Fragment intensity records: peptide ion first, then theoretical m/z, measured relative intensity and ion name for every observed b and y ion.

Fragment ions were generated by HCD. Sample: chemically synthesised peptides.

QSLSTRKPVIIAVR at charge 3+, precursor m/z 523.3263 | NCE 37
- 175.1190 [779] [y1]
- 216.0979 [130] [b2]
- 229.6579 [20] [y4(2+)]
- 274.1874 [90] [y2]
- 337.1850 [20] [b6(2+)]
- 345.2245 [430] [y3]
- 384.2605 [60] [y7(2+)]
- 458.3085 [869] [y4]
- 526.3586 [70] [y9(2+)]
- 571.3926 [999] [y5]
- 576.8824 [240] [y10(2+)]
- 612.3771 [60] [b11(2+)]
- 620.3984 [999] [y11(2+)]
- 670.4610 [290] [y6]
- 673.3628 [160] [b6]
- 676.9404 [959] [y12(2+)]
- 720.4565 [789] [y13(2+)]
- 767.5138 [639] [y7]
- 801.4577 [50] [b7]
- 895.6088 [190] [y8]
- 898.5105 [20] [b8]

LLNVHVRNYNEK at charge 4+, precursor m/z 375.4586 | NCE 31
- 147.1128 [370] [y1]
- 227.1754 [50] [b2]
- 276.1554 [140] [y2]
- 334.1559 [50] [y5(2+)]
- 353.8492 [50] [y8(3+)]
- 386.8720 [30] [y9(3+)]
- 390.1983 [220] [y3]
- 412.2065 [60] [y6(2+)]
- 424.8863 [60] [y10(3+)]
- 461.7407 [320] [y7(2+)]
- 462.5810 [70] [y11(3+)]
- 530.2701 [999] [y8(2+)]
- 553.2617 [50] [y4]
- 579.8044 [659] [y9(2+)]
- 636.8258 [899] [y10(2+)]
- 667.3046 [40] [y5]
- 823.4057 [130] [y6]
- 922.4741 [270] [y7]
- 1059.5330 [150] [y8]

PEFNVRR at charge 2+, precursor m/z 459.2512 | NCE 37
- 175.1190 [999] [y1]
- 227.1026 [440] [b2]
- 272.6693 [50] [y4(2+)]
- 346.2036 [470] [y5(2+)]
- 374.1711 [80] [b3]
- 410.7249 [130] [y6(2+)]
- 430.2885 [40] [y3]
- 488.2140 [70] [b4]
- 544.3314 [60] [y4]
- 691.3998 [160] [y5]
- 743.3835 [100] [b6]
- 820.4424 [140] [y6]

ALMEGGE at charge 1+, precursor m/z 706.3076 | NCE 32
- 148.0604 [320] [y1]
- 185.1284 [999] [b2]
- 205.0819 [430] [y2]
- 262.1034 [360] [y3]
- 316.1689 [440] [b3]
- 391.1460 [529] [y4]
- 522.1865 [450] [y5]

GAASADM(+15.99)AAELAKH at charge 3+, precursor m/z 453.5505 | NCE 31
- 129.0659 [789] [b2]
- 156.0768 [999] [y1]
- 200.1030 [210] [b3]
- 234.6501 [30] [y4(2+)]
- 284.1717 [190] [y2]
- 287.1350 [50] [b4]
- 334.6899 [30] [y6(2+)]
- 355.2088 [210] [y3]
- 358.1721 [30] [b5]
- 370.2085 [30] [y7(2+)]
- 443.7262 [250] [y8(2+)]
- 468.2929 [220] [y4]
- 473.1991 [10] [b6]
- 501.2397 [490] [y9(2+)]
- 536.7582 [539] [y10(2+)]
- 580.2742 [749] [y11(2+)]
- 597.3355 [270] [y5]
- 615.7928 [400] [y12(2+)]
- 620.2344 [20] [b7]
- 668.3726 [340] [y6]
- 739.4097 [300] [y7]
- 886.4451 [90] [y8]
- 1001.4720 [80] [y9]
- 1072.5092 [20] [y10]

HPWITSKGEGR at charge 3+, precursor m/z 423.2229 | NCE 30
- 175.1190 [60] [y1]
- 232.1404 [270] [y2]
- 235.1190 [340] [b2]
- 273.6534 [70] [y5(2+)]
- 317.1694 [60] [y6(2+)]
- 361.1830 [80] [y3]
- 367.6932 [100] [y7(2+)]
- 418.2045 [999] [y4]
- 421.1983 [90] [b3]
- 424.2352 [110] [y8(2+)]
- 517.2749 [220] [y9(2+)]
- 534.2823 [100] [b4]
- 546.2994 [180] [y5]
- 565.8013 [410] [y10(2+)]
- 633.3315 [270] [y6]
- 635.3300 [40] [b5]
- 722.3621 [20] [b6]
- 734.3792 [509] [y7]
- 847.4632 [360] [y8]
- 1033.5425 [80] [y9]